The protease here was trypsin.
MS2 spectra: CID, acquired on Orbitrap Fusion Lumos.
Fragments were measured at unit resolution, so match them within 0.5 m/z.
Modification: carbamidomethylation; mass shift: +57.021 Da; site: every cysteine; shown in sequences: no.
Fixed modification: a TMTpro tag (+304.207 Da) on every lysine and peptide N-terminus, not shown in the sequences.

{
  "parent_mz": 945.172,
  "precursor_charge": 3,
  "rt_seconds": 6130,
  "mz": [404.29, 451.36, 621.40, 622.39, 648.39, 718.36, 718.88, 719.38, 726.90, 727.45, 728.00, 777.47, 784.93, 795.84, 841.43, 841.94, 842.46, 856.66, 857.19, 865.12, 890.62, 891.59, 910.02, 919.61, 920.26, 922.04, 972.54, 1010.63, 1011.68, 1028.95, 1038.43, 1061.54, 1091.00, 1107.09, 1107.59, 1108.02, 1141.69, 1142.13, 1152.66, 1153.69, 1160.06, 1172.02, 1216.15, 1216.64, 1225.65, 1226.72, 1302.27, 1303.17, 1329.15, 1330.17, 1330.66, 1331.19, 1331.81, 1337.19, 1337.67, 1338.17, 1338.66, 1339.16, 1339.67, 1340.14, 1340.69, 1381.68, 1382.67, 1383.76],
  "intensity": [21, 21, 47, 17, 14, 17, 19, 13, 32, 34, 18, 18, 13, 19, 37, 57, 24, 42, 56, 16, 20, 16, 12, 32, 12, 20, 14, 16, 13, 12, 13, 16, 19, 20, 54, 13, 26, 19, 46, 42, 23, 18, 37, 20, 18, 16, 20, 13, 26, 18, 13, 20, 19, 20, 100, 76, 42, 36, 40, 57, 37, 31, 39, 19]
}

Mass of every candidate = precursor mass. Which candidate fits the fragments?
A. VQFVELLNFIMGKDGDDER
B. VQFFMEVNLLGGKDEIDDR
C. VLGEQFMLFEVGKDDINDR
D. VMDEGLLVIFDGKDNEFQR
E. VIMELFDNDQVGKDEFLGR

Option E, VIMELFDNDQVGKDEFLGR.

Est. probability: 99%
Labelled peaks: 841.94 (y12(2+)), 1107.59 (b14(2+)), 621.40 (y5), 1152.66 (b7), 726.90 (y10(2+)), 1381.68 (b9), 404.29 (b1), 890.62 (b5), 777.47 (b4), 1225.65 (y8), 1172.02 (b15(2+)), 622.39 (y5+i), 1226.72 (y8+i), 648.39 (b3), 972.54 (y14(2+)), 1330.66 (b18(2+)), 1028.95 (y15(2+))